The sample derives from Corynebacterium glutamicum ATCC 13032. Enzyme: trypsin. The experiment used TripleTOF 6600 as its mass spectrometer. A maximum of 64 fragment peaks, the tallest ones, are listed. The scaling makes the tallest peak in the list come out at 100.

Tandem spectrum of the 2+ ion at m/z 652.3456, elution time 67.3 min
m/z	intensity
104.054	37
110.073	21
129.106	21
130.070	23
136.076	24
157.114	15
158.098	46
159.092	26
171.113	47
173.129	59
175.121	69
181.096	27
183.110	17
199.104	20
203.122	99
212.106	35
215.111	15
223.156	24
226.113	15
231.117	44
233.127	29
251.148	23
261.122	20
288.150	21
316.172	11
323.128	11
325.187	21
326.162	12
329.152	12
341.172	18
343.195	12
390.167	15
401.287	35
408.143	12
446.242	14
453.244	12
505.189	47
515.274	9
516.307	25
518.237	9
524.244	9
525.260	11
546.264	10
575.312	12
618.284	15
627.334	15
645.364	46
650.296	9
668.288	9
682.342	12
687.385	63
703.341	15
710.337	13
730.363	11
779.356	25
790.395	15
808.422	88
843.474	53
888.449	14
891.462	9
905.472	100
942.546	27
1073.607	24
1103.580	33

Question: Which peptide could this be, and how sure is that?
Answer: TVPTPYEDLLR
Confidence in the match: 0.99

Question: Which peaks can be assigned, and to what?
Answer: immonium Y at 136.076, a2 at 173.129, y1 at 175.121, b2-H2O at 183.110, internal PYE at 390.167, y3 at 401.287, internal YED at 408.143, y7++ at 453.244, y4 at 516.307, internal PYEDL at 618.284, y5-H2O at 627.334, y5 at 645.364, y6-H2O at 790.395, y6 at 808.422, y7-NH3 at 888.449, y7 at 905.472, y9 at 1103.580